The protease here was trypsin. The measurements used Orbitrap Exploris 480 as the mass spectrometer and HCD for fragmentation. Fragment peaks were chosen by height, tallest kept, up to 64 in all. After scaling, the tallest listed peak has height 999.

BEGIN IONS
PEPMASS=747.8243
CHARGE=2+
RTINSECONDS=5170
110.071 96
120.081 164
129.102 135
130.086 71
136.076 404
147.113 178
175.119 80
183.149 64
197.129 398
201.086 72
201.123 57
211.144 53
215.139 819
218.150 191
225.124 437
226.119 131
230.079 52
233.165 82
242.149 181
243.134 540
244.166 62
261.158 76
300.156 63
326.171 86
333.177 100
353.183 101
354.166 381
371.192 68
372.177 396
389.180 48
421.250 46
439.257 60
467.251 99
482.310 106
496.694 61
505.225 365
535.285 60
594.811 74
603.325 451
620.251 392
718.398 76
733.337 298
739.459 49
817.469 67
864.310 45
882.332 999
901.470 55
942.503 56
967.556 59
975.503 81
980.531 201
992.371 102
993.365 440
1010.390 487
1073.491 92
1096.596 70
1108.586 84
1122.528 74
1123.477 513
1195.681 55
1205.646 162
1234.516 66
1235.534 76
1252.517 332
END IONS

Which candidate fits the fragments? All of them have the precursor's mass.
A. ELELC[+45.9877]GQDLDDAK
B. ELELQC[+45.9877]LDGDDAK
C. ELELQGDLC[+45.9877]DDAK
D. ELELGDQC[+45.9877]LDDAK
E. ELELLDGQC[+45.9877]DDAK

Result: B, ELELQC[+45.9877]LDGDDAK. Match counts for b and y ions: 8 for A, 12 for B, 9 for C, 8 for D and 8 for E.

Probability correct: 0.99
Assignments:
ion	m/z
y8	882.332
a2	215.139
b2	243.134
y10	1123.477
y9	1010.390
y9-NH3	993.365
b2-H2O	225.124
b3	372.177
y6	620.251
b3-H2O	354.166
y5	505.225
y11	1252.517
y7	733.337
y2	218.150
int(LQ)	242.149
y1	147.113
y1-H2O	129.102
int(ELQ-H2O)	353.183
y3	333.177
b4-H2O	467.251
y1-NH3	130.086
int(ELQ)	371.192
y11-H2O	1234.516
y9-H2O^2	496.694
y2-NH3	201.123